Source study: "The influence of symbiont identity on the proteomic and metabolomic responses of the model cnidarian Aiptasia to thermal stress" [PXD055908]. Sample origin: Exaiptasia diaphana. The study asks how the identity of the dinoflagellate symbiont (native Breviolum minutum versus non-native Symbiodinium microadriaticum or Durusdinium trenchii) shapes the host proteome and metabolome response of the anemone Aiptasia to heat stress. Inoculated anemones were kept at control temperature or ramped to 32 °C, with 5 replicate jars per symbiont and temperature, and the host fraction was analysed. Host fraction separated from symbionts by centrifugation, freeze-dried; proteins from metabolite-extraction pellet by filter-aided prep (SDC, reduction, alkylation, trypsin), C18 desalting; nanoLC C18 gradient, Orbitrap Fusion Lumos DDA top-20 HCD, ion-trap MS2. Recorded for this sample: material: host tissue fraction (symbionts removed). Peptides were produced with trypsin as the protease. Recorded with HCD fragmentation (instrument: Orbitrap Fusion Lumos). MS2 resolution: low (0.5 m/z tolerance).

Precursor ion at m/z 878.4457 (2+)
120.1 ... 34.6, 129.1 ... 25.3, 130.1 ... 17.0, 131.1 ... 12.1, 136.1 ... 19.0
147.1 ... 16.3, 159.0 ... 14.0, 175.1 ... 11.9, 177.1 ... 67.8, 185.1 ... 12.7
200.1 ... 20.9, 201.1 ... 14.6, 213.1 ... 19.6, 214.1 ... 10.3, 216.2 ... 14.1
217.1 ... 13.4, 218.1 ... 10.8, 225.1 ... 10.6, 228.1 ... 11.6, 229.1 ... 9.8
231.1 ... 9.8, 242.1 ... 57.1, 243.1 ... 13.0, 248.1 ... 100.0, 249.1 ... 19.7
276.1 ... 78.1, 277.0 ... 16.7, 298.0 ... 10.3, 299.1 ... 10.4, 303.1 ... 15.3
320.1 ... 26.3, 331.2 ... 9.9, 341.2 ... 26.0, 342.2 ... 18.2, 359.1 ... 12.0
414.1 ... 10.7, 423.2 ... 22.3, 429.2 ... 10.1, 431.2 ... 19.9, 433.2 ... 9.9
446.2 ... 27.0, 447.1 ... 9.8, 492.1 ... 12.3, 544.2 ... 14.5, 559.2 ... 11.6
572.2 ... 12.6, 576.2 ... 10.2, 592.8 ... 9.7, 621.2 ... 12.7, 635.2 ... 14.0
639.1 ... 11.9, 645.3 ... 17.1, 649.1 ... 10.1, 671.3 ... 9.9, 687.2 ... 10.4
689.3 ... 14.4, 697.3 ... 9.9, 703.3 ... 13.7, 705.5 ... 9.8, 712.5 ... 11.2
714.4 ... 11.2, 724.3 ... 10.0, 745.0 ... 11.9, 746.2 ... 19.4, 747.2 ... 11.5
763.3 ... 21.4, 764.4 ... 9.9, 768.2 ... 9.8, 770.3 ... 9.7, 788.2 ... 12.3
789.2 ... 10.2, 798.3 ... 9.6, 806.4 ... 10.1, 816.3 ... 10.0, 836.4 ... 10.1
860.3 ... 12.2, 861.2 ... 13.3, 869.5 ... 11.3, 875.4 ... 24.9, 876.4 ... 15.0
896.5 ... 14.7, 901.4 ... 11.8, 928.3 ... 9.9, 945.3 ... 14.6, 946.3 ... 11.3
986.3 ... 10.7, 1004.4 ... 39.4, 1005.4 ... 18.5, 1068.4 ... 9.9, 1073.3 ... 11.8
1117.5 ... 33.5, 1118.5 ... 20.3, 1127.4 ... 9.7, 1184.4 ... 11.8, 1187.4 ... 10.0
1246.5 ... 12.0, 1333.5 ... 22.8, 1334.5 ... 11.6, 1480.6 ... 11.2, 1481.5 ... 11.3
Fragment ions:
y(1)+ +K	147.1
y(3)+ +GV	303.1
y(4)+ +Q	431.2
y(5)+ +I	544.2
y(6)+ +T	645.3
y(7)+ +T	746.2
y(8)+ +E	875.4
y(9)+ +E	1004.4
y(10)+ +L	1117.5
y(10)++	559.2
y(11)+ +E	1246.5
y(12)+ +S	1333.5
y(13)+ +F	1480.6
b(2)+ +[Carbamidomethyl]-FA	276.1
b(3)+ +F	423.2
b(5)+ +SE	639.1
y(2)-H2O+	228.1
y(4)-NH3+	414.1
b(4)-H2O+	492.1
b(5)-H2O+	621.2
a(1)+	177.1
a(2)+	248.1
a(6)+	724.3
prec-H2O++	869.5
immonium F	120.1
y(7)+ M+1	747.2
y(8)+ M+1	876.4
y(9)+ M+1	1005.4
y(10)+ M+1	1118.5
y(12)+ M+1	1334.5
y(13)+ M+1	1481.5
Putative IDs:
- [Carbamidomethyl]-FAFSELEETTIQGVK, more likely than not
Precursor neutral mass: 1754.877 Da